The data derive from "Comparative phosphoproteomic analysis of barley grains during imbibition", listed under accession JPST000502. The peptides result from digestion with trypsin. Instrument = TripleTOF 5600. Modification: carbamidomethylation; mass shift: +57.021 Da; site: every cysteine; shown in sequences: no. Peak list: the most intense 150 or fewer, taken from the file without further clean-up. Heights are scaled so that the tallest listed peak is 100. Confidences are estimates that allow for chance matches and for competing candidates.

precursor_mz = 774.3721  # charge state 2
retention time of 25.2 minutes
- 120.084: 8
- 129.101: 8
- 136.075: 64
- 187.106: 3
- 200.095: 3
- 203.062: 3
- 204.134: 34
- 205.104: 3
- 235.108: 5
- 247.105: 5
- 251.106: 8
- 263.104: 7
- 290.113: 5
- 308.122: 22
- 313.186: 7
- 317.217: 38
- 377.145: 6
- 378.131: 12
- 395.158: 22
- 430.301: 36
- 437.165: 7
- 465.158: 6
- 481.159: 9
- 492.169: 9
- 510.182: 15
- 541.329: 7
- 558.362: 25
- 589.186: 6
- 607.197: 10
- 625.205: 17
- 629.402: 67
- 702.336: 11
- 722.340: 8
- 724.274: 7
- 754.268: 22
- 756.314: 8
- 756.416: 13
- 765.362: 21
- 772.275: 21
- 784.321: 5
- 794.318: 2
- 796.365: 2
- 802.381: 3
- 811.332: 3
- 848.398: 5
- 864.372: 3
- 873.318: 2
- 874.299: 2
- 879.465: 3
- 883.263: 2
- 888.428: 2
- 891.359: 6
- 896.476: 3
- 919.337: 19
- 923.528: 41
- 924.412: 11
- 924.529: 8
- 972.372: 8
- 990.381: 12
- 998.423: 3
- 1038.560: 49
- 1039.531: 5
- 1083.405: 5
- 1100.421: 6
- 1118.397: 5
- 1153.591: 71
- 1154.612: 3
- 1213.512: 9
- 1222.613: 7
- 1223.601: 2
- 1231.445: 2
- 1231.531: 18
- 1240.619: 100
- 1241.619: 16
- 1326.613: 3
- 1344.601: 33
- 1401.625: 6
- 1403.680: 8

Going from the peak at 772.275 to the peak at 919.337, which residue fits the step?
The spacing comes out at 147.062. That corresponds to phenylalanine (F), residue mass 147.068.

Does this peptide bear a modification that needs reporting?
None to report.

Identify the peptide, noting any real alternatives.
SGYSDDFFAQILGK (99%)

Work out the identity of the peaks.
129.101 is y1-H2O; 136.075 is immonium Y; 187.106 is y2-NH3; 204.134 is y2; 235.108 is internal DF-CO; 263.104 is internal DF; 290.113 is b3-H2O; 308.122 is b3; 313.186 is internal AQI; 317.217 is y3; 377.145 is b4-H2O; 378.131 is internal DDF; 395.158 is b4; 430.301 is y4; 465.158 is internal SDDF; 492.169 is b5-H2O; 510.182 is b5; 541.329 is y5-NH3; 558.362 is y5; 607.197 is b6-H2O; 625.205 is b6; 629.402 is y6; 702.336 is y12^2; 722.340 is y13-NH3^2; 754.268 is b7-H2O; 765.362 is parent-H2O^2; 772.275 is b7; 919.337 is b8; 923.528 is y8; 924.529 is y8 M+1; 972.372 is b9-H2O; 990.381 is b9; 1038.560 is y9; 1100.421 is b10-H2O; 1153.591 is y10; 1213.512 is b11-H2O; 1222.613 is y11-H2O; 1223.601 is y11-NH3; 1231.531 is b11; 1240.619 is y11; 1241.619 is y11 M+1; 1326.613 is b12-H2O; 1344.601 is b12; 1401.625 is b13; 1403.680 is y12

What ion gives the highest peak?
Ion: y11. m/z: 1240.619. Corresponds to the last 11 residues (SDDFFAQILGK), charge 1+.

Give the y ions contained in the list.
y2, y3, y4, y5, y6, y8, y9, y10, y11 and y12.